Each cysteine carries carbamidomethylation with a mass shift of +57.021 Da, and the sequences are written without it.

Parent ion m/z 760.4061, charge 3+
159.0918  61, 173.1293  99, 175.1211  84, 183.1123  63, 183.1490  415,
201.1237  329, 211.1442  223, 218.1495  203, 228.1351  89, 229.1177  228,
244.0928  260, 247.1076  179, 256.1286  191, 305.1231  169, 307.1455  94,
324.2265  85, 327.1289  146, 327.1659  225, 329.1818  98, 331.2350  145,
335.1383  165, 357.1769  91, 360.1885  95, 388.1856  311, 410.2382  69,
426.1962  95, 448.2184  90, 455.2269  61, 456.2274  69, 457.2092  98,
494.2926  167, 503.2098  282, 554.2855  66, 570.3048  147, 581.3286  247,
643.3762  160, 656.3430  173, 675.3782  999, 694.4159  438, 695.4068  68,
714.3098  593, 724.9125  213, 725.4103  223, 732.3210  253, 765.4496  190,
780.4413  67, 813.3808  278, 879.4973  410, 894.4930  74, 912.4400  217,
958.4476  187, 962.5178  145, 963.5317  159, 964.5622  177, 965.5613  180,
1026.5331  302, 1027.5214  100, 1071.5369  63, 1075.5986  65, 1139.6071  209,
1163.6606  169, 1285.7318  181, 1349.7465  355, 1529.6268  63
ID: (pyro)-QYLDQTVVPILM(ox)NALSYLAK (confidence 99%)
Chemical formula: C105H167N23O31S; Theoretical neutral mass: 2278.1919 Da; Mass error: +2.0 ppm; Matched intensity: 71%; Protein: Dpy-30-like protein (PSYICH_LOCUS4060, A0A9P0G918); Position in protein: 21-40; Measured neutral mass: 2278.196 Da; Residues the ladder does not order: Q1-L3, Q5-T6, A19-K20
Assignments: internal-PI-CO = 183.1490 | y2-NH3 = 201.1237 | internal-PI = 211.1442 | y2 = 218.1495 | internal-LD = 229.1177 | internal-DQ = 244.0928 | a2 = 247.1076 | internal-PIL = 324.2265 | internal-QTV = 329.1818 | y3 = 331.2350 | internal-LDQ = 357.1769 | a3 = 360.1885 | b3 = 388.1856 | y4 = 494.2926 | b4 = 503.2098 | y10^2 = 570.3048 | y5 = 581.3286 | y12-CH4SO^2 = 643.3762 | internal-PILM(ox)NA = 656.3430 | y12^2 = 675.3782 | y6 = 694.4159 | b6-H2O = 714.3098 | y13^2 = 724.9125 | y13^2 iso1 = 725.4103 | b6 = 732.3210 | y7 = 765.4496 | b7-H2O = 813.3808 | y8 = 879.4973 | b8-H2O = 912.4400 | y9 = 1026.5331 | b9 = 1027.5214 | y19-H2O^2 = 1075.5986 | y10 = 1139.6071 | y12 = 1349.7465

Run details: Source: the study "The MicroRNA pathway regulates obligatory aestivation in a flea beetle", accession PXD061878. Sample origin: Psylliodes chrysocephalus. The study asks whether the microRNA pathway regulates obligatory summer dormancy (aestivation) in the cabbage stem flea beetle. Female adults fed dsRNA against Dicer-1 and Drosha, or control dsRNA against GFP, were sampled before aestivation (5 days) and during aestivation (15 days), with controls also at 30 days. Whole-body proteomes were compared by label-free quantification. Recorded for this sample: material: whole body, adult females (pool of 4). Proteins were proteolysed with trypsin. Instrument: Q Exactive, HCD.